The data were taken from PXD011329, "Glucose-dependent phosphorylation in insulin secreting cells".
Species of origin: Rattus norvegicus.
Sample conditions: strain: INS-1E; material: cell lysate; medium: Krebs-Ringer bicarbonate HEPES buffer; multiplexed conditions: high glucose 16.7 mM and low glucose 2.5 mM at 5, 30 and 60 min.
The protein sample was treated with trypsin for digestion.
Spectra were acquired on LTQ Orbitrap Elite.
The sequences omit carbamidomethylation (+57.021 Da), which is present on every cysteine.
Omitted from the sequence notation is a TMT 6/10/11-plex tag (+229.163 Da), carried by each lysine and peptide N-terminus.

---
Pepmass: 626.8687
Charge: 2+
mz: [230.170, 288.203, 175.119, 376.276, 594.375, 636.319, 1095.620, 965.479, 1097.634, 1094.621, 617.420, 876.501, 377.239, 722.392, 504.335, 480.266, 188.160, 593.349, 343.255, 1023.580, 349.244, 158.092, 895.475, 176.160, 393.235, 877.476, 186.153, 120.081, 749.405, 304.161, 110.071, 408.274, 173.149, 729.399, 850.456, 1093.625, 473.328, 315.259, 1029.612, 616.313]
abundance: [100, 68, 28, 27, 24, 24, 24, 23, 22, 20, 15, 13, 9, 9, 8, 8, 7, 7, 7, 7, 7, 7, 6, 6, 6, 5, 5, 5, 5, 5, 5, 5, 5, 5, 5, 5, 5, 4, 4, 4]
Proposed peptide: FGSDLQK
Conf.: probable, 95%
PTMs: only the fixed ones
Error: -0.0 ppm
Matched intensity: 39%
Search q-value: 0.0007
Explained peaks:
m/z 230.170: intact tag
m/z 376.276: y1+
m/z 636.319: b4+
m/z 617.420: y3+
m/z 876.501: y6+
m/z 377.239: b1+
m/z 504.335: y2+
m/z 349.244: a1+
m/z 120.081: imm(F)
m/z 749.405: b5+